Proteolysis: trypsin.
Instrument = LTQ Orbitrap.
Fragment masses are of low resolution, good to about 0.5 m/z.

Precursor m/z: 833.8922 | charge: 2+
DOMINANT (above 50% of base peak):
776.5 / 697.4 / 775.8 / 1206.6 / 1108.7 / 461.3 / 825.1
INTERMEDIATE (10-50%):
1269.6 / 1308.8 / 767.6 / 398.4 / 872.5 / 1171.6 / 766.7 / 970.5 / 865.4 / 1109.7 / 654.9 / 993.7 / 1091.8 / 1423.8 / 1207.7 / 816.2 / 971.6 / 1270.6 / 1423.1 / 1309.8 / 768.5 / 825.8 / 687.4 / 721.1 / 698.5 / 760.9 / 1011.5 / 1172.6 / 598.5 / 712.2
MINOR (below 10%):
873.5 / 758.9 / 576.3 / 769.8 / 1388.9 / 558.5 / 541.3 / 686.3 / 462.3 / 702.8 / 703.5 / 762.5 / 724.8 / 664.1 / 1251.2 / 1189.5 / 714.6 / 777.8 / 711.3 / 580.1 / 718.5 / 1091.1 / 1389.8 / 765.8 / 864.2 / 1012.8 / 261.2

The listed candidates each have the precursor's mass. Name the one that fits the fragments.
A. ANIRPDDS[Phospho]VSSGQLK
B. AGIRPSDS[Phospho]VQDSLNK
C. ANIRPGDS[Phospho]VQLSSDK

B.

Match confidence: very strong
Fragment assignments: 261.2 [y2 +NK], 461.3 [y4 +SL], 576.3 [y5 +D], 970.5 [y8 +S[Phospho]VQ], 1172.6 [y10 +SD], 1269.6 [y11 +P], 398.4 [b4], 697.4 [b7 +PSD], 1206.6 [b11], 687.4 [y6-NH3], 872.5 [y8-H3PO4], 1171.6 [y11-H3PO4], 721.1 [y13-H3PO4^2], 865.4 [b9-H3PO4], 1108.7 [b11-H3PO4], 1189.5 [b11-NH3], 598.5 [b12-H3PO4^2], 1308.8 [b13-H3PO4], 654.9 [b13-H3PO4^2], 760.9 [b14^2 or y13-H2O^2], 825.1 [precursor-H2O^2], 462.3 [y4+i], 698.5 [b7+i], 873.5 [y8-H3PO4+i], 971.6 [y8+i], 1109.7 [b11-H3PO4+i], 1207.7 [b11+i], 1270.6 [y11+i], 1309.8 [b13-H3PO4+i]